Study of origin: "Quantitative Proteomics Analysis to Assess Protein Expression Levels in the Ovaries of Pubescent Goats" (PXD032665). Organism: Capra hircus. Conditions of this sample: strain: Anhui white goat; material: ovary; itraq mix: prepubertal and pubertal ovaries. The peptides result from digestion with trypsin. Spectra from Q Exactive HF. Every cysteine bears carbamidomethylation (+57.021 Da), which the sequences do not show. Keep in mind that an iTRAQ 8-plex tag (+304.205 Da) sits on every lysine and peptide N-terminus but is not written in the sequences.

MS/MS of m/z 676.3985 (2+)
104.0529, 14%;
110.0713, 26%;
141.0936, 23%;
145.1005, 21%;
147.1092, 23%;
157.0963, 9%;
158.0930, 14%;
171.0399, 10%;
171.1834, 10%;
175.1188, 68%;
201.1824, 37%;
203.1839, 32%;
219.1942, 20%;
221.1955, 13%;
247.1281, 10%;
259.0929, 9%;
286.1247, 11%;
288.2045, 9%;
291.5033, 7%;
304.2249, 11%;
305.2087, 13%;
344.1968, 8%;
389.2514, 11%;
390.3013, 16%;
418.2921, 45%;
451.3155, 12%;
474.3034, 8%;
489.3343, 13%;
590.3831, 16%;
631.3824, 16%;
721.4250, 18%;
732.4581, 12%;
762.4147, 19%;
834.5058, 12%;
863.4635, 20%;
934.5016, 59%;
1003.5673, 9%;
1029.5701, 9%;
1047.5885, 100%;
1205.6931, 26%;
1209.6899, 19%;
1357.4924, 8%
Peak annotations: immonium M = 104.0529, y1-NH3 = 158.0930, y1 = 175.1188, y2 = 288.2045, y3 = 389.2514, a1 = 390.3013, b1 = 418.2921, b2 = 489.3343, b3 = 590.3831, y5 = 631.3824, b4 = 721.4250, y6 = 762.4147, b5 = 834.5058, y7 = 863.4635, y8 = 934.5016
First choice: LATMLETLR
Reliability: 99%
Elemental formula: C52[13C]7H106N15[15N]O17S
Precursor mass error: -1.7 ppm
Bond coverage: 8 of 8
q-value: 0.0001
Residues the ladder does not order: none